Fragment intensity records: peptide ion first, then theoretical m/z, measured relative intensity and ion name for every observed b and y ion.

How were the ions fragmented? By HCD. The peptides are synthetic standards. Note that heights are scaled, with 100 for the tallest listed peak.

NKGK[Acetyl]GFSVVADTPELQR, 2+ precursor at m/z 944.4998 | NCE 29
175.119 15 y1
243.145 23 b2
300.167 17 b3
303.178 4 y2
416.262 14 y3
470.272 35 b4
527.294 12 b5
545.304 2 y4
642.357 35 y5
674.362 20 b6
743.405 100 y6
761.394 7 b7
823.431 10 y15++
858.432 29 y7
860.462 21 b8
887.478 36 y16++
929.469 69 y8
959.531 17 b9
1028.537 75 y9
1030.568 9 b10
1127.605 31 y10
1145.595 26 b11
1214.638 63 y11
1246.643 7 b12
1361.706 19 y12
1418.727 69 y13
1472.738 2 b14
1588.833 14 y14
1645.854 49 y15

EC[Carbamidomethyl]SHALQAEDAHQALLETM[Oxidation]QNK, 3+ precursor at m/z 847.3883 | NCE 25
700.354 50 y12++
739.310 50 b13++
774.828 50 b14++
831.370 100 b15++

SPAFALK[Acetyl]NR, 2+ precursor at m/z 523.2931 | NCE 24
175.119 4 y1
185.092 34 b2
256.129 52 b3
289.162 15 y2
322.198 3 y5++
395.732 3 y6++
403.198 28 b4
431.251 7 y7++
459.267 33 y3
474.235 24 b5
479.777 56 y8++
572.352 55 y4
587.319 10 b6
643.389 100 y5
757.424 7 b7
790.457 72 y6
861.494 56 y7

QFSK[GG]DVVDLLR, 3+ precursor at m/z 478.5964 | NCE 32
175.119 12 y1
276.134 2 b2
288.203 10 y2
308.195 1 y5++
363.166 1 b3
401.287 36 y3
516.314 100 y4
536.311 1 y8++
579.828 1 y9++
615.382 51 y5
714.451 7 y6
819.400 1 b6
829.478 8 y7

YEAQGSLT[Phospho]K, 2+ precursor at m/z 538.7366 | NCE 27
147.113 38 y1
293.113 90 b2
364.150 14 b3
392.684 3 y7++
441.211 6 y3
492.209 8 b4
528.243 3 y4
549.230 2 b5
585.264 29 y5
713.323 5 y6
749.346 6 b7
784.360 100 y7
913.403 13 y8

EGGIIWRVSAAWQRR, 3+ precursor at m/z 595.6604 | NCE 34
175.119 100 y1
187.071 10 b2
244.093 25 b3
323.183 6 y4++
331.220 5 y2
357.177 12 b4
358.701 6 y5++
437.736 7 y7++
459.279 9 y3
487.270 12 y8++
565.320 4 y9++
658.360 20 y10++
714.902 36 y11++
716.395 5 y5
771.444 6 y12++
799.955 10 y13++
805.931 23 b14++
828.466 25 y14++

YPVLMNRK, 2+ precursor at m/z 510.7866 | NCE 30
147.113 10 y1
261.123 22 b2
331.194 3 y5++
360.192 9 b3
380.729 8 y6++
417.257 7 y3
429.255 100 y7++
437.734 4 b7++
473.276 3 b4
548.297 29 y4
661.381 61 y5
760.450 51 y6
857.503 15 y7

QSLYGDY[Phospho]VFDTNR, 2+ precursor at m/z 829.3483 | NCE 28
175.119 6 y1
216.098 17 b2
289.162 5 y2
329.182 21 b3
390.210 21 y3
492.245 5 b4
505.237 16 y4
583.729 8 y9++
652.305 30 y5
665.261 20 y10++
721.803 7 y11++
751.373 14 y6
994.403 17 y7
1109.430 17 y8
1166.451 100 y9
1329.515 47 y10
1442.599 9 y11
1529.631 2 y12

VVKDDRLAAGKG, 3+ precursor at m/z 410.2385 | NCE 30
199.144 13 b2
204.134 10 y2
261.156 9 y3
332.193 6 y4
336.711 6 y7++
357.201 1 b6++
394.225 22 y8++
403.230 3 y5
442.266 4 b4
449.261 2 b8++
451.738 28 y9++
484.780 1 b9++
513.291 3 b10++
515.786 100 y10++
565.320 38 y11++
672.415 3 y7
787.442 8 y8
902.469 15 y9

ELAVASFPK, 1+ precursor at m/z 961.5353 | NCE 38
147.113 21 y1
243.134 58 b2
244.166 100 y2
314.171 76 b3
391.234 20 y3
413.239 12 b4
478.266 8 y4
484.277 4 b5
549.303 7 y5
571.309 2 b6
648.372 2 y6

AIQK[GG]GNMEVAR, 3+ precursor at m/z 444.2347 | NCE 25
175.119 27 y1
185.128 54 b2
246.156 36 y2
303.157 10 y5++
313.187 12 b3
345.224 87 y3
363.698 5 b6++
474.267 100 y4
509.759 63 y8++
543.274 5 b9++
555.325 7 b4
573.788 72 y9++
605.308 54 y5
612.346 4 b5
630.330 8 y10++
719.350 16 y6
726.389 12 b6
776.372 50 y7
1018.510 3 y8

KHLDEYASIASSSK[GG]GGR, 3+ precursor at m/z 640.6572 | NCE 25
289.162 18 y3
309.670 5 y5++
353.186 11 y6++
396.702 20 y7++
429.211 10 b7++
432.220 29 y8++
472.727 29 b8++
488.762 6 y9++
529.269 22 b9++
531.300 11 y4
532.278 6 y10++
564.788 38 b10++
608.304 13 b11++
618.332 27 y5
705.364 39 y6
786.378 5 b6
792.396 100 y7
816.405 8 b14++
827.905 6 y15++
857.415 16 b7
863.433 76 y8
896.435 25 y16++
944.447 47 b8
976.517 7 y9
1057.531 20 b9
1063.549 7 y10
1128.568 15 b10

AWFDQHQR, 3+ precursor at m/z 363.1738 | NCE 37
175.119 81 y1
220.622 25 y3++
258.124 13 b2
284.651 4 y4++
303.178 100 y2
342.165 14 y5++
415.699 4 y6++
440.236 80 y3
568.295 76 y4
683.322 63 y5
830.390 16 y6